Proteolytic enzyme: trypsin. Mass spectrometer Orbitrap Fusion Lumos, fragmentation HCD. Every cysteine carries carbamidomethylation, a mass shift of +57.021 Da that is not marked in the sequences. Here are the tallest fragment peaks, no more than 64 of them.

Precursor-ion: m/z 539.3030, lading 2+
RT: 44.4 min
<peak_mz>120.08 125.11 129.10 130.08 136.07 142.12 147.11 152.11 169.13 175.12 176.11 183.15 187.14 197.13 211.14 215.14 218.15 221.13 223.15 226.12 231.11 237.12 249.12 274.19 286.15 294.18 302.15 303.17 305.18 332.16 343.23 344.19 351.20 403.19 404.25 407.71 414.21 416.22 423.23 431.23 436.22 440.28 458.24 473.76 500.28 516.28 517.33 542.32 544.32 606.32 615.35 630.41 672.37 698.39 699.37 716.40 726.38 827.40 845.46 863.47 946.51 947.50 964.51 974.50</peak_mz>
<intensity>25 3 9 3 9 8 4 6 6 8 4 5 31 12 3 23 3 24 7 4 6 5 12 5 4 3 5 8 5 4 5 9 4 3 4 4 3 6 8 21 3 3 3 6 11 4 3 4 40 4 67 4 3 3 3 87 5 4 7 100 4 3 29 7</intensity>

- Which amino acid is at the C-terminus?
  Arginine [R].

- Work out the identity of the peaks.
  175.12 y1, 303.17 y2, 431.23 y3, 544.32 y4, 615.35 y5, 716.40 y6, 863.47 y7, 964.51 y8, 215.14 b2, 286.15 y2-NH3, 414.21 y3-NH3, 698.39 y6-H2O, 699.37 y6-NH3, 845.46 y7-H2O, 423.23 y7-H2O++, 946.51 y8-H2O, 473.76 y8-H2O++, 197.13 b2-H2O, 344.19 b3-H2O, 516.28 b5-H2O, 187.14 a2, 221.13 int TF-CO, 231.11 int TF-H2O, 249.12 int TF, 120.08 imm(F)

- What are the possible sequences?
  LTFTALQQR
P(correct): 99%

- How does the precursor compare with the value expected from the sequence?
  Compared with the calculated m/z (539.3062), the error amounts to -5.9 ppm.

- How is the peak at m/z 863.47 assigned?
  At m/z 863.47 the ion is y7, which denotes the last 7 residues (FTALQQR), charge 1+.

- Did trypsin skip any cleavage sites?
  None present.

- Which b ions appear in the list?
  b2.